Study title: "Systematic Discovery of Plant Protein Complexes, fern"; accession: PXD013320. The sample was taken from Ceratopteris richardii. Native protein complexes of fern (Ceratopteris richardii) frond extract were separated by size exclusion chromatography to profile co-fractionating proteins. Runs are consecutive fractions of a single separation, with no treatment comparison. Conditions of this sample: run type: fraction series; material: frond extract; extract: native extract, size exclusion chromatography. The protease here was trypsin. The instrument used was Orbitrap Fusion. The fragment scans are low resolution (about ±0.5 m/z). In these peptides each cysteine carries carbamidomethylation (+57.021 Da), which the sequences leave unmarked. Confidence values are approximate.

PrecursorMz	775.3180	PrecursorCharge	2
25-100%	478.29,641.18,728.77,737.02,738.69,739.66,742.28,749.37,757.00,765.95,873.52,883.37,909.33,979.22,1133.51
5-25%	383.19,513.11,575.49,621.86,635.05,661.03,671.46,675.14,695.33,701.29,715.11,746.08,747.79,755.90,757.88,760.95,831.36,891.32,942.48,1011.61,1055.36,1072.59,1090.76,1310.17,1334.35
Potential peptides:
1. DGDESYELYSSER (very likely)
Mods: none
Monoisotopic mass: 1548.6216 Da
Error: -0.1 ppm
Matched intensity: 27%
From protein: Aminotransferase class I/classII large domain-containing protein (KP509_02G073800, A0A8T2VFF9)
Protein positions: 380-392
Organism: Ceratopteris richardii
Measured neutral mass: 1548.621 Da
Order not shown by the fragments: D1-E4, S5-Y6, E7-L8, S10-R13
Marked peaks: {"y4+": 478.29, "y5+ +Y": 641.18, "y7+ +EL": 883.37, "y9+ +SY": 1133.51, "b8+": 909.33, "b9+ +Y": 1072.59, "b8-H2O+": 891.32, "parent-H2O++": 765.95}